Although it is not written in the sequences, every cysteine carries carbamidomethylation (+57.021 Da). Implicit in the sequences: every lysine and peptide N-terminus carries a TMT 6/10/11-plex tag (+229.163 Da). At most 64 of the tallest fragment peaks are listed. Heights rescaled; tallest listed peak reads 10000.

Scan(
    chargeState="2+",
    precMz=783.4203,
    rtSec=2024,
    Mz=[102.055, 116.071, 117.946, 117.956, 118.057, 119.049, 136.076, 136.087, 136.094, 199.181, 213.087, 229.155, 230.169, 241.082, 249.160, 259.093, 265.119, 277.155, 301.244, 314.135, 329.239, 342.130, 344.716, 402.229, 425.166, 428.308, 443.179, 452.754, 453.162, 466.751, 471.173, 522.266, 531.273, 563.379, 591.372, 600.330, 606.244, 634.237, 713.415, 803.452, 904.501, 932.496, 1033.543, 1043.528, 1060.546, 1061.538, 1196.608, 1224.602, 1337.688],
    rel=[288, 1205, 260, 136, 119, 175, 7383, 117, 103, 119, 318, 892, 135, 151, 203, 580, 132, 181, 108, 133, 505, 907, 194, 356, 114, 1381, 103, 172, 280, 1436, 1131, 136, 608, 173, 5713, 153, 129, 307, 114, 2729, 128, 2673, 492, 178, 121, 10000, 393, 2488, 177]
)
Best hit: VVYPDEEYLLP, 0.99
Elemental formula: C72[13C]4H113N12[15N]O22 | Calculated monoisotopic mass: 1564.8228 Da | Mass error: +2.1 ppm | Explained intensity: 89% | Bond coverage: 9 of 10 | Protein: Apple domain-containing protein (CHLRE_09g397660v5, A0A2K3DER4) | Peptide ends: one end was not made by the enzyme | Order not fixed by the main ion series: P4-D5
Fragment annotation: 102.055: E immonium | 116.071: y1 | 136.076: Y immonium | 213.087: internal PD | 229.155: y2 | 230.169: intact tag | 241.082: internal EE-H2O | 249.160: internal YL-CO | 259.093: internal EE | 277.155: internal YL | 301.244: a1 | 329.239: b1 | 342.130: internal PDE | 428.308: b2 | 471.173: internal PDEE | 563.379: a3 | 591.372: b3 | 634.237: internal PDEEY | 803.452: b5 | 904.501: a6 | 932.496: b6 | 1033.543: a7 | 1043.528: b7-H2O | 1061.538: b7 | 1196.608: a8 | 1224.602: b8 | 1337.688: b9

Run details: Sample from Chlamydomonas reinhardtii. Conditions of this sample: material: extracellular vesicles from culture medium. Enzyme: trypsin. Instrument used: Orbitrap Fusion. Fragmentation used: HCD.